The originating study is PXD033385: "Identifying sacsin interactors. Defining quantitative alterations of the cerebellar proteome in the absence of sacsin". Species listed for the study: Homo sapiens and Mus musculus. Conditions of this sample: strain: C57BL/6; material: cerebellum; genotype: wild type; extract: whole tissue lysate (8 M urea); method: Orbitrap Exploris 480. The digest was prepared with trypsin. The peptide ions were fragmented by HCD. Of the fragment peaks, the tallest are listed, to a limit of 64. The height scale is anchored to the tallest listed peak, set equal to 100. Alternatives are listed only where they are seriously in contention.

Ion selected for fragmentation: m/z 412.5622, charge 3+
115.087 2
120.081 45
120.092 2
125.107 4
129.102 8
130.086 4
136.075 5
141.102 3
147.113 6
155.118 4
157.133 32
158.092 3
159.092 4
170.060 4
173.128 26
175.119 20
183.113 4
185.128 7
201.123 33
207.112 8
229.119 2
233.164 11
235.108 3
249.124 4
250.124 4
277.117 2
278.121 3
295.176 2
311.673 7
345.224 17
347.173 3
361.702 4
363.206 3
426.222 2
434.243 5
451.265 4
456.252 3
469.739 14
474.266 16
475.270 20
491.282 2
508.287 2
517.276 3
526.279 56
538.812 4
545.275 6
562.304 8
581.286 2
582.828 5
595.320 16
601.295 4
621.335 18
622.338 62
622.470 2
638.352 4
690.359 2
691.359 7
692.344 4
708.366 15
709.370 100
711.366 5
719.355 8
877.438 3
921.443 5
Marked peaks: y1 at 175.12 | y3 at 451.27 | y5^2+ at 361.70 | y6^2+ at 426.22 | y7^2+ at 469.74 | y8^2+ at 526.28 | b2 at 185.13 | y1-17 at 158.09 | y3-17 at 434.24 | y7-17 at 921.44 | y8-18^2+ at 517.28 | a2 at 157.13 | immonium Y at 136.08
Leading candidate: AILSERDLYR
How sure: firm, 99%
Molecular formula: C54H90N16O17; Theoretical neutral mass: 1234.6670 Da; Precursor error: -1.8 ppm; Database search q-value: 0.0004; Order not shown by the fragments: A1-I2, R6-D7, L8-Y9